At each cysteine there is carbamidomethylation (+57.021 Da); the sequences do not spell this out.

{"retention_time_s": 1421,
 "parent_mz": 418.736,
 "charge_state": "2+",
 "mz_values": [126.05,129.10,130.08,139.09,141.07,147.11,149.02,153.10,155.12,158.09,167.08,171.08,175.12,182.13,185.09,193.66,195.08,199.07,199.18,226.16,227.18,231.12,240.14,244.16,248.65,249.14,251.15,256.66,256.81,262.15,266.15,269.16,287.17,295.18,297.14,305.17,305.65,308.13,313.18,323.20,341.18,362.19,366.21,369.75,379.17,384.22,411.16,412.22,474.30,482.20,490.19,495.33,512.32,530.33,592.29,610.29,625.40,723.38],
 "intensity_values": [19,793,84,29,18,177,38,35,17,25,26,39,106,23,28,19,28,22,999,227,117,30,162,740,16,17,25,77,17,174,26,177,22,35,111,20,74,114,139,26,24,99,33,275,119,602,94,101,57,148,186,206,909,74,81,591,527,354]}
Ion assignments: y1-H2O+ at 129.10; y1+ at 147.11; a2+ at 199.18; y2-H2O+ at 226.16; b2+ at 227.18; y2+ at 244.16; y5-H3PO4++ at 256.66; y5-NH3++ at 297.14; y5++ at 305.65; y6++ at 362.19; p-H3PO4++ at 369.75; y4-H3PO4+ at 384.22; y3+ at 411.16; y4+ at 482.20; b5-H3PO4+ at 495.33; y5-H3PO4+ at 512.32; y5-H2O+ at 592.29; y5+ at 610.29; y6-H3PO4+ at 625.40; y6+ at 723.38
Top candidate: LLKAS[Phospho]PK
Est. probability: 0.99
Modified residues: phosphorylation on S5
Theoretical neutral mass: 835.4569 Da
Intensity explained: 77%
Backbone bonds with an ion: 6 of 6
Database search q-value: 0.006
Source protein: Large ribosomal subunit protein eL14 (RPL14, P50914)
Position in protein: 135-141
Species: Homo sapiens
Observed mass: 835.457 Da
Specificity: one end was not made by the enzyme
Order taken from the database: none

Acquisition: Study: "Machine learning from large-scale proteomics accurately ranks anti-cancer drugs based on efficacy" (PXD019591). Sample source (organism): Homo sapiens. Experimental condition: material: cancer cell line. The proteins were cleaved with trypsin. The mass spectrometer used for acquisition was Q Exactive Plus.